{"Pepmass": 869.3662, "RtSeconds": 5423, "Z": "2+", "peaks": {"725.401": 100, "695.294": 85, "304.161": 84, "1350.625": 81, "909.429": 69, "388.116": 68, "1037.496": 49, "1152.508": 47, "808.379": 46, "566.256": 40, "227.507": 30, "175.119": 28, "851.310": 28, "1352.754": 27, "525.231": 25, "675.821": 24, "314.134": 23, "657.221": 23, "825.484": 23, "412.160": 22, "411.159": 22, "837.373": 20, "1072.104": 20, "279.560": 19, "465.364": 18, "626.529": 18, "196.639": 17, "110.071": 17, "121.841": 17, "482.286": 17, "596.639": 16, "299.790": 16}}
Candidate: [-17.0265]-QEM[+15.9949]PTDQTIEFDER
Conf.: confident
PTMs: cyclisation to pyroglutamate on the N-terminus and oxidation on M3
Molecular formula: C72H108N18O30S
Mass error: -1.2 ppm
Matched intensity: 57%
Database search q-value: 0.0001
Source protein: Cytochrome oxidase assembly protein SHY1 (SHY1, P53266)
Protein positions: 307-320
Organism: Saccharomyces cerevisiae
Residues whose order the peaks leave open: Q1-M3, P4-T5, F11-D12
Assigned peaks: y1 (175.119) | y2 (304.161) | int PTD (314.134) | b3 (388.116) | y4 (566.256) | y11^2 (675.821) | y5 (695.294) | y6 (808.379) | y7 (909.429) | y8 (1037.496) | y9 (1152.508) | y11 (1350.625)

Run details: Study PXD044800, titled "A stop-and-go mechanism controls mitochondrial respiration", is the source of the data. This sample is of Saccharomyces cerevisiae origin. The sample: material: mitochondria. The proteins were cleaved with trypsin. Measured on Orbitrap Exploris 480.